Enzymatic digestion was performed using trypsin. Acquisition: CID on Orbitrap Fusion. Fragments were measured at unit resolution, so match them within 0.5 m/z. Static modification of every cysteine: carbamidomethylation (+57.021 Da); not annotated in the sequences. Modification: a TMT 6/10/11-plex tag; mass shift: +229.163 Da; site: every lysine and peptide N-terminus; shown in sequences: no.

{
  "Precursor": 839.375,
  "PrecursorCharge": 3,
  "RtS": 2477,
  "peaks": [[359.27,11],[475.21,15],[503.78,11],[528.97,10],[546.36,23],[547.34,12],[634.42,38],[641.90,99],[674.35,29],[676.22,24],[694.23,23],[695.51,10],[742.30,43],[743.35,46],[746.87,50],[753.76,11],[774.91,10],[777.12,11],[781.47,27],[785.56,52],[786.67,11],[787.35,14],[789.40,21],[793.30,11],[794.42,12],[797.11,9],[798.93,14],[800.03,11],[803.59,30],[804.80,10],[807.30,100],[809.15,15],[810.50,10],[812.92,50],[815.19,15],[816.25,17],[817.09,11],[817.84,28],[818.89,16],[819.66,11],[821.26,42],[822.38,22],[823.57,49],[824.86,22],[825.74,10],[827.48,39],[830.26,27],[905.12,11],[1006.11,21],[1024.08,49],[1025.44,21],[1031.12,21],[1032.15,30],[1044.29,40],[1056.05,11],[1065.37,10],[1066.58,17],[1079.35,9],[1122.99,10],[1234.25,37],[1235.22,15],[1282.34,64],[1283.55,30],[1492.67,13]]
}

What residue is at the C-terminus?
Arginine, written R.

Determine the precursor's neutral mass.
2515.103 Da; that is (m/z − 1.00728) times 3.

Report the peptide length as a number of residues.
The peptide has 20 residues.

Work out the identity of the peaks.
y3 +SPR = 359.27; y6 +PTH = 694.23; y11 = 1282.34; y11^2+ = 641.90; y13 +PL = 1492.67; y13^2+ = 746.87; y14^2+ +T = 797.11; b4 = 676.22; b7 +CST = 1024.08; b9 +PL = 1234.25; b17^2+ = 1079.35; b18^2+ +S = 1122.99; b3-H2O or y9^2+ = 528.97; b9 isotope = 1235.22

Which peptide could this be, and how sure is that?
DMAECSTPLPEDCSPTHSPR, very high

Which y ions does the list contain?
y3, y6, y11, y13 and y14.

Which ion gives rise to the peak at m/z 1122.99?
Ion b18^2+ is the peak at m/z 1122.99: the first 18 residues (DMAECSTPLPEDCSPTHS), charge 2+.

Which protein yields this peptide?
A-kinase anchor protein 13 (AKAP13, Q12802), residues 2385 to 2404.

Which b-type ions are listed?
b4, b7, b9, b17 and b18.